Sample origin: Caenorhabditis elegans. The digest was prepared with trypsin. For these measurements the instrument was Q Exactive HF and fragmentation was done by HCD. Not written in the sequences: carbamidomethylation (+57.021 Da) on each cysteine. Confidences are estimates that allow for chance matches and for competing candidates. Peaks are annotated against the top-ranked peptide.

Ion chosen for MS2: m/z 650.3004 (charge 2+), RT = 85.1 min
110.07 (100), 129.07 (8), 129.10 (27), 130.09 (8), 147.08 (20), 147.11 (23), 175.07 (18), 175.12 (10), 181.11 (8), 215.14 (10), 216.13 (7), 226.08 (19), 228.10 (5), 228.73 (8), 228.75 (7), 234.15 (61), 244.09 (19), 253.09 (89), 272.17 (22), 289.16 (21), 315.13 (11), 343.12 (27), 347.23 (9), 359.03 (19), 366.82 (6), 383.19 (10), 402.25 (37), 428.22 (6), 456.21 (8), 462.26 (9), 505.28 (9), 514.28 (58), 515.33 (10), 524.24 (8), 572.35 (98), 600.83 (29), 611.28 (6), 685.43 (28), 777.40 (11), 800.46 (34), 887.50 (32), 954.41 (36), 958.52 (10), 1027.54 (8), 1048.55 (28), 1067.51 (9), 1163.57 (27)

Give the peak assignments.
175.12  y1
289.16  y2
402.25  y3
515.33  y4
572.35  y5
685.43  y6
800.46  y7
887.50  y8
958.52  y9
175.07  b2
514.28  y10-H3PO4++
244.09  b3-H3PO4
315.13  b4-H3PO4
147.08  a2

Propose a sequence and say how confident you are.
SSS[Phospho]ASDLGIINR (confident, 98%)
Apparently also in the isolation window: HDTGLSLDDISK, 2+, precursor 650.82. Ions: y1 147.11, y2 234.15, b2 253.09, y3 347.23, y4 462.26, b5 524.24, b6 611.28, y7 777.40, b9 954.41, y10 1048.55, b10 1067.51